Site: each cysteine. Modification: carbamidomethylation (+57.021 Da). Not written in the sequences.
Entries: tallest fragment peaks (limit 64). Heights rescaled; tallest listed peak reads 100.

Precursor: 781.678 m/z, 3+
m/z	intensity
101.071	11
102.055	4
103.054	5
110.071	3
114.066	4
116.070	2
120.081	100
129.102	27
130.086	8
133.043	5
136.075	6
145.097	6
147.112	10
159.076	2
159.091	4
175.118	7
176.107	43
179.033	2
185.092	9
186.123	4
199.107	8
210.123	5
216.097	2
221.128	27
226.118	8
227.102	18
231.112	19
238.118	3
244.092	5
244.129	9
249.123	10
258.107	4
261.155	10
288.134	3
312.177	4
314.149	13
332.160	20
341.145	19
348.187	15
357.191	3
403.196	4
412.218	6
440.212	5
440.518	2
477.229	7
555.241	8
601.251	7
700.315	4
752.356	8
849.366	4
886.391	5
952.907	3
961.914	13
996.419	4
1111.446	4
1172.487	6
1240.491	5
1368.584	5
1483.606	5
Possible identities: {"FTTAPENVDKEDEDFQESNK": "99%"}
Molecular formula: C99H147N25O41 | Explained intensity: 70% | Backbone bonds with an ion: 12 of 19 | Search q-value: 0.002 | Protein match: Ceruloplasmin (Cp, P13635) | Location: 594-613 | Precursor neutral mass: 2342.012 Da | Peptide ends: one end was not made by the enzyme | Residues the ladder does not order: F1-T2, T3-A4, P5-V8, E13-D14, F15-Q16
Marked peaks: 147.112 -> y(1), 261.155 -> y(2), 348.187 -> y(3), 477.229 -> y(4), 752.356 -> y(6), 996.419 -> y(8), 1111.446 -> y(9), 1240.491 -> y(10), 1368.584 -> y(11), 1483.606 -> y(12), 961.914 -> y(16)^2, 249.123 -> b(2), 129.102 -> y(1)-H2O, 130.086 -> y(1)-NH3, 244.129 -> y(2)-NH3, 849.366 -> y(7)-H2O, 952.907 -> y(16)-H2O^2, 231.112 -> b(2)-H2O, 332.160 -> b(3)-H2O, 403.196 -> b(4)-H2O, 221.128 -> a(2), 199.107 -> internal PE-CO, 216.097 -> internal EN-CO, 227.102 -> internal PE, 244.092 -> internal EN, 258.107 -> internal QE, 341.145 -> internal PEN, 440.212 -> internal PENV, 555.241 -> internal PENVD, 101.071 -> immonium Q, 102.055 -> immonium E, 120.081 -> immonium F

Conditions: The material is from Rattus norvegicus. The study defines the protein composition of scent marks deposited by female rats and compares it with voided urine and clitoral gland extracts to identify the tissue origin of scent proteins. Samples come from Brown Norway and Wistar Han laboratory females and from wild-caught females, and were analysed by label-free quantitative proteomics. Sample conditions: method: nanoLC-MS/MS, data-dependent acquisition, label-free. Peptides were generated by digestion with trypsin.